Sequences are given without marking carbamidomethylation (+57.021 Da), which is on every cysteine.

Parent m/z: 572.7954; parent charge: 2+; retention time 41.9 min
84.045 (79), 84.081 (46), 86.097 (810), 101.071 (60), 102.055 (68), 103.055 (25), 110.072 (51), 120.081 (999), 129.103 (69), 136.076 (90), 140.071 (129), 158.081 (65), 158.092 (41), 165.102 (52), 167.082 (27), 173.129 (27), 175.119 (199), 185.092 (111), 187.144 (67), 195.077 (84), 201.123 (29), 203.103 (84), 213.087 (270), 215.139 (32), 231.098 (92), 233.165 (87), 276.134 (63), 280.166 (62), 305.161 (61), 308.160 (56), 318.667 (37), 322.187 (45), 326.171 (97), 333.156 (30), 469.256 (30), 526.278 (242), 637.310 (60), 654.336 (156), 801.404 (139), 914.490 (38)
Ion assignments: 120.081 (F immonium) | 86.097 (L/I immonium) | 213.087 (b2-H2O) | 526.278 (y4) | 175.119 (y1) | 654.336 (y5) | 801.404 (y6) | 326.171 (b3-H2O) | 231.098 (b2) | 203.103 (a2) | 84.045 (E-H2O immonium) | 102.055 (a1) | 187.144 (int. TL-CO) | 276.134 (int. FQ) | 305.161 (y2-NH3) | 637.310 (y5-NH3) | 101.071 (Q immonium) | 322.187 (y2) | 158.092 (y1-NH3) | 914.490 (y7) | 215.139 (int. TL) | 333.156 (int. FQG) | 469.256 (y3)
Sequence: ETLFQGFFR [firm, 99%]
Modifications: none
Matched intensity: 78%
Cleavages seen: 7 of 8
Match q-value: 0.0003
Neutral mass: 1143.576 Da
Order not shown by the fragments: E1-T2

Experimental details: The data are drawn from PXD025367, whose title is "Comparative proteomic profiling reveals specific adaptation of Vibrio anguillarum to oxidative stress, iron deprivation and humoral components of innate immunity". Species: Vibrio anguillarum. Protein cleavage by trypsin. Instrument and fragmentation method: Q Exactive, HCD.